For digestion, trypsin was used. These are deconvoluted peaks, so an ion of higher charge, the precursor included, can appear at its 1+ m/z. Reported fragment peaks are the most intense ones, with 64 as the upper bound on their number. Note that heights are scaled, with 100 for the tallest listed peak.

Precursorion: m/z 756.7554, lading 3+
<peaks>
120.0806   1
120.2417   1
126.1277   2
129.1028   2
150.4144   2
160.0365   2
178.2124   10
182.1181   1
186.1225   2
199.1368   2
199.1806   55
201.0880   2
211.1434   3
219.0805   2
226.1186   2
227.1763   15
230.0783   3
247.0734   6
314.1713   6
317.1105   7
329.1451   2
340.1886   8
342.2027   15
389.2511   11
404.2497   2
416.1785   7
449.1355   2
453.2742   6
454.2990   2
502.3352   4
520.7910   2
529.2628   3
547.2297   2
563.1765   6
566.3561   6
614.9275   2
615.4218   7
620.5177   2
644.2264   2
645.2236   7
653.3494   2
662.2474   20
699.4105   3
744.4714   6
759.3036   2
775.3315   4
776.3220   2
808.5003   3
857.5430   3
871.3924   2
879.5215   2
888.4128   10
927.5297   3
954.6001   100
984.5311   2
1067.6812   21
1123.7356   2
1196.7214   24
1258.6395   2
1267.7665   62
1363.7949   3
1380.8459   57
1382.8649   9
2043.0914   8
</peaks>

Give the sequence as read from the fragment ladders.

At charge 3+, a precursor m/z of 756.7554 gives a neutral mass of 2267.244 Da.

The y ladder begins at 19.018 (water plus a proton) and is read from the C-terminus:
y? 389.2511: +370.2333 = residues not identified by this step
y? 502.3352: +113.0841 = L/I
y? 615.4218: +113.0866 = L/I
y? 744.4714: +129.0496 = E
y? 857.5430: +113.0716 = L/I
y? 954.6001: +97.0571 = P
y? 1067.6812: +113.0811 = L/I
y? 1196.7214: +129.0402 = E
y? 1267.7665: +71.0451 = A
y? 1380.8459: +113.0794 = L/I
The whole peptide (MH+) lies 887.41 above the last y ion, matching residues not identified by this step

Starting from a proton (1.007), the b series reads from the N-terminus:
b2 227.1763: +226.1690 = possibly L/I + L/I
b3 342.2027: +115.0264 = D
b? 888.4128: +546.2101 = residues not identified by this step

From these steps alone: (226.1690 Da)D(546.2101 Da)LAELPLELL(370.2333 Da). Each L may be isoleucine.

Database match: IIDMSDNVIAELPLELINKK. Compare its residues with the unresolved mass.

- II: calculated 226.168, observed 226.1690
- MSDNV: calculated 546.211, observed 546.2101
- NKK: calculated 370.233, observed 370.2333
The peptide's calculated mass is 2267.245 Da.

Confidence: very high
Labelled peaks:
  389.2511 y3
  502.3352 y4
  615.4218 y5
  744.4714 y6
  857.5430 y7
  954.6001 y8
  1067.6812 y9
  1196.7214 y10
  1267.7665 y11
  1380.8459 y12
  227.1763 b2
  342.2027 b3
  888.4128 b8
  129.1028 y1-H2O
  871.3924 b8-NH3
  199.1806 a2
  201.0880 int AE
  211.1434 int LP
  219.0805 int MS
  230.0783 int DN
  247.0734 int DM
  314.1713 int IAE
  317.1105 int SDN
  329.1451 int DNV
  340.1886 int ELP
  416.1785 int SDNV
  449.1355 int DMSD
  453.2742 int ELPL
  566.3561 int PLELI